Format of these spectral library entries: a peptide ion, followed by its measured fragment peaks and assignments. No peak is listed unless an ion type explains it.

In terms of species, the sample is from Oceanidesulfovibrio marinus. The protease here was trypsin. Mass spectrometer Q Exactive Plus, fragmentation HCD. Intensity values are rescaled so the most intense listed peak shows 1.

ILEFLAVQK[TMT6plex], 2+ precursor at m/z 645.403
<pre>
101.071		0.11 imm. Q;
102.055		0.18 imm. E;
120.081		0.69 imm. F;
185.128		0.07 internal LA;
199.180		0.41 a2;
227.175		0.50 b2;
230.170		0.76 intact tag;
233.164		0.09 internal FL-CO;
243.134		0.18 internal LE;
261.159		0.14 internal FL;
277.118		0.17 internal EF;
332.196		0.11 internal FLA;
356.217		0.31 b3;
372.190		0.12 internal LEF-H2O;
376.275		1.00 y1;
390.202		0.36 internal LEF;
461.238		0.10 internal EFLA;
475.291		0.10 a4;
487.309		0.12 y2-NH3;
503.286		0.27 b4;
504.333		0.89 y2;
586.374		0.14 y3-NH3;
603.402		0.63 y3;
674.439		0.89 y4;
787.524		0.25 y5;
934.592		0.12 y6;
1063.635		0.07 y7
</pre>
Reliability: very high